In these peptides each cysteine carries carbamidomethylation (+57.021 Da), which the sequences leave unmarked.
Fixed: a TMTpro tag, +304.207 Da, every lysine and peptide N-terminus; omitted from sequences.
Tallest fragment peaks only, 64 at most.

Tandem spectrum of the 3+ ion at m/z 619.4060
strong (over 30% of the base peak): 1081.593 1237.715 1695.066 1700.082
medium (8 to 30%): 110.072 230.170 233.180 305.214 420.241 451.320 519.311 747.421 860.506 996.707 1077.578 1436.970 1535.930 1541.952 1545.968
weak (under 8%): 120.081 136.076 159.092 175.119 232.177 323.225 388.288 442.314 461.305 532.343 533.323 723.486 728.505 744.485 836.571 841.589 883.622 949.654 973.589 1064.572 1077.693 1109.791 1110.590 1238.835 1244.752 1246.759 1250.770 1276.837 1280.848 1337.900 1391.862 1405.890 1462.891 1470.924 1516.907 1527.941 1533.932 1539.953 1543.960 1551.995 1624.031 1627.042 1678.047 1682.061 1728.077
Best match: DVVEIIKK (prob. 0.99)
Modified residues: only the fixed ones
Chemical formula: C67[13C]21H153N13[15N]6O22
Monoisotopic mass: 1855.1964 Da
Error: -0.1 ppm
Cleavages seen: 7 of 7
Residues whose order the peaks leave open: none
Peaks accounted for: 451.320 = y1 +K, 883.622 = y2 +K, 442.314 = y2++, 996.707 = y3 +I, 1109.791 = y4 +I, 1238.835 = y5 +E, 1337.900 = y6 +V, 1436.970 = y7 +V, 420.241 = b1 +D, 519.311 = b2 +V, 747.421 = b4 +VE, 860.506 = b5 +I, 973.589 = b6 +I, 1405.890 = b7 +K, 305.214 = cleaved tag

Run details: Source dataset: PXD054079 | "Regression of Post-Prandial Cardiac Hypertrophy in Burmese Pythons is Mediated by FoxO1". Sampled organism(s): Python bivittatus. Conditions of this sample: material: heart ventricle tissue; mixed: pooled feeding timepoints (TMT multiplex). Proteolytic enzyme: trypsin. What were the spectra measured on? Q Exactive HF-X. Fragment m/z values are singly charged equivalents where a charge could be assigned, and as recorded otherwise.